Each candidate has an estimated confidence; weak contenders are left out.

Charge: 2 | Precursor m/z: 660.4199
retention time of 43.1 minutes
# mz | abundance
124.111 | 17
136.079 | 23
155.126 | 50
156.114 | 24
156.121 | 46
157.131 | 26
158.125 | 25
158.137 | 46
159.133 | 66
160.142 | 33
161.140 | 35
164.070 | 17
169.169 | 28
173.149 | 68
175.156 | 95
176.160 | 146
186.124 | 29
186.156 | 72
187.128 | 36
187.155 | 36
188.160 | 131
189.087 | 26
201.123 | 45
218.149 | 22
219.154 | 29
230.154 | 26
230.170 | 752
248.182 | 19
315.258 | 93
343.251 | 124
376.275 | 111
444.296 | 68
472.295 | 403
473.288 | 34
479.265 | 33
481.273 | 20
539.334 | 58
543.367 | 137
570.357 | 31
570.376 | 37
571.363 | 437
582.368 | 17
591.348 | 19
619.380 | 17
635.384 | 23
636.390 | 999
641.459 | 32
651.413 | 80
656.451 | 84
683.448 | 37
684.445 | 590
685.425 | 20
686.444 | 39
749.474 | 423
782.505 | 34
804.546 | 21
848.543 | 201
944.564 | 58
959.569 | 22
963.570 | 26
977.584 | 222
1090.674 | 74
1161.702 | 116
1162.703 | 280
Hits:
  [TMT6plex]-LEVLPYK[TMT6plex]	confident
Modifications: a TMT 6/10/11-plex tag on the N-terminus and a TMT 6/10/11-plex tag on K7; Share of listed intensity explained: 70%; Cleavages seen: 6 of 6; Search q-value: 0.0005; Measured neutral mass: 1318.825 Da
Peak annotations: intact tag = 230.170 | a1 = 315.258 | b1 = 343.251 | y1 = 376.275 | a2 = 444.296 | b2 = 472.295 | y2 = 539.334 | a3 = 543.367 | b3 = 571.363 | y3 = 636.390 | prec-H2O++ = 651.413 | a4 = 656.451 | b4 = 684.445 | y4 = 749.474 | y5 = 848.543 | b6 = 944.564 | y6-H2O = 959.569 | y6 = 977.584

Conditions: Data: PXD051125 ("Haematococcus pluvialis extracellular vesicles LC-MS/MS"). The protein sample was treated with trypsin for digestion.